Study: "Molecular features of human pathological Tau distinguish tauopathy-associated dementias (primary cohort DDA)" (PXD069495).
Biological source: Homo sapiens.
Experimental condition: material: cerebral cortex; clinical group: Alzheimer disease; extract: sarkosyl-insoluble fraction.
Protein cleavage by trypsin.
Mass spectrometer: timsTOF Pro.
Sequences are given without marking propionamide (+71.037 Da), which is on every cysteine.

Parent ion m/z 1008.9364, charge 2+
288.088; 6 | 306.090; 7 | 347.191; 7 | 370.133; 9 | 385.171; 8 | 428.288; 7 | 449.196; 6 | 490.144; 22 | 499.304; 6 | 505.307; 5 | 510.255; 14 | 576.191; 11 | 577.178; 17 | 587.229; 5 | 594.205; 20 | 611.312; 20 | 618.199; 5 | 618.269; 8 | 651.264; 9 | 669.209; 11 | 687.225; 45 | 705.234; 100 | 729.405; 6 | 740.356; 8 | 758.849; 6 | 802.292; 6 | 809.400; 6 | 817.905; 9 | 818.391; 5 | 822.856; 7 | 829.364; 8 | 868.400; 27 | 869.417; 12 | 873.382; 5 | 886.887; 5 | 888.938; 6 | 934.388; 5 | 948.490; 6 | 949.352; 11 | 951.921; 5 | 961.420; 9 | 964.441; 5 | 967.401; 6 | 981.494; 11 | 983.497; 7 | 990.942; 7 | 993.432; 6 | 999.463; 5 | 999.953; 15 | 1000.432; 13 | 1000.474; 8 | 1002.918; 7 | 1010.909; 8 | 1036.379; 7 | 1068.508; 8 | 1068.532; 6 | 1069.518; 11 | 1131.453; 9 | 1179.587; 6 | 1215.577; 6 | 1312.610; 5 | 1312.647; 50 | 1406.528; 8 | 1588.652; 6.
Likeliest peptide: DSDGDSQPFSLQETYEAK, 0.99
Modified residues: none | Mass error: -0.7 ppm | Intensity explained: 53% | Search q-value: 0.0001 | Protein: Septin-8 (SEPTIN8, Q92599) | Precursor neutral mass: 2015.858 Da
Peaks accounted for: 347.191 -> y3, 490.144 -> b5, 510.255 -> y4, 577.178 -> b6, 611.312 -> y5, 687.225 -> b7-H2O, 705.234 -> b7, 740.356 -> y6, 802.292 -> b8, 868.400 -> y7, 949.352 -> b9, 981.494 -> y8, 1000.432 -> prec-NH3^2, 1036.379 -> b10, 1068.532 -> y9, 1131.453 -> b11-H2O, 1215.577 -> y10, 1312.647 -> y11